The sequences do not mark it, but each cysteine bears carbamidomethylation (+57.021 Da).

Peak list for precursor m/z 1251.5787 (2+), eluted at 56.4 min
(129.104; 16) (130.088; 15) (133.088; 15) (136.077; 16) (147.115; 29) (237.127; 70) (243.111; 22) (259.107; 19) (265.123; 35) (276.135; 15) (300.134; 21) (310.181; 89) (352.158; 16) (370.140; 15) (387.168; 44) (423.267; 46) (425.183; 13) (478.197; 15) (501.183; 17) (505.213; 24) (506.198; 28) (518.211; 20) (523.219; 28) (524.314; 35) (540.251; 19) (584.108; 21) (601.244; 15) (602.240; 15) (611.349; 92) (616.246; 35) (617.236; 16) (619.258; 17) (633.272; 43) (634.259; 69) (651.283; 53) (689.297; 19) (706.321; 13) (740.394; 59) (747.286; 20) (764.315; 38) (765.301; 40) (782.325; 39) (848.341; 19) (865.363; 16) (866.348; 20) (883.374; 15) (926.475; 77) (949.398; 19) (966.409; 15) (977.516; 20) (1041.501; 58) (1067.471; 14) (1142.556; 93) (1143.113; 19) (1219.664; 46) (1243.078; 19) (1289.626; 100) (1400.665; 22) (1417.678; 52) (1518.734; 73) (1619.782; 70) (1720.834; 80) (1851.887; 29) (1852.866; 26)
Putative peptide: TYSGNQMTTTQFTDWESTLYK (0.99)
Mods: none
Calculated mass: 2501.1057 Da
Precursor error: +14.9 ppm
Explained intensity: 79%
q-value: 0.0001
Precursor neutral mass: 2501.143 Da
Order taken from the database: T1-Y2, G4-N5
Peaks accounted for:
(129.104; 16)[y1-H2O+] (130.088; 15)[y1-NH3+] (133.088; 15)[?] (136.077; 16)[imm(Y)] (147.115; 29)[y1+] (237.127; 70)[a2+] (243.111; 22)[internal NQ] (259.107; 19)[internal SGN] (265.123; 35)[b2+] (276.135; 15)[?] (300.134; 21)[internal GNQ] (310.181; 89)[y2+] (352.158; 16)[b3+] (370.140; 15)[?] (387.168; 44)[internal SGNQ] (423.267; 46)[y3+] (425.183; 13)[?] (478.197; 15)[?] (501.183; 17)[?] (505.213; 24)[b5-H2O+] (506.198; 28)[b5-NH3+] (518.211; 20)[?] (523.219; 28)[b5+] (524.314; 35)[y4+] (540.251; 19)[?] (584.108; 21)[?] (601.244; 15)[?] (602.240; 15)[?] (611.349; 92)[y5+] (616.246; 35)[?] (617.236; 16)[?] (619.258; 17)[?] (633.272; 43)[b6-H2O+] (634.259; 69)[b6-NH3+] (651.283; 53)[b6+] (689.297; 19)[?] (706.321; 13)[?] (740.394; 59)[y6+] (747.286; 20)[?] (764.315; 38)[b7-H2O+] (765.301; 40)[b7-NH3+] (782.325; 39)[b7+] (848.341; 19)[?] (865.363; 16)[b8-H2O+] (866.348; 20)[b8-NH3+] (883.374; 15)[b8+] (926.475; 77)[y7+] (949.398; 19)[?] (966.409; 15)[b9-H2O+] (977.516; 20)[?] (1041.501; 58)[y8+] (1067.471; 14)[b10-H2O+] (1142.556; 93)[y9+] (1143.113; 19)[?] (1219.664; 46)[?] (1243.078; 19)[?] (1289.626; 100)[y10+] (1400.665; 22)[y11-NH3+] (1417.678; 52)[y11+] (1518.734; 73)[y12+] (1619.782; 70)[y13+] (1720.834; 80)[y14+] (1851.887; 29)[y15+] (1852.866; 26)[?]

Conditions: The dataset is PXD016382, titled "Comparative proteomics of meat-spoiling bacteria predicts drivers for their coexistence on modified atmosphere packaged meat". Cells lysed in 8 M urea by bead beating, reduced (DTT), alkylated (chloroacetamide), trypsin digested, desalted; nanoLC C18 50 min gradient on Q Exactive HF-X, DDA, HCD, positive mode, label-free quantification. Sample details: material: bacterial cells; medium: meat simulation medium; time: exponential growth phase. Enzyme used for proteolysis: trypsin. Measured on Q Exactive HF-X (HCD).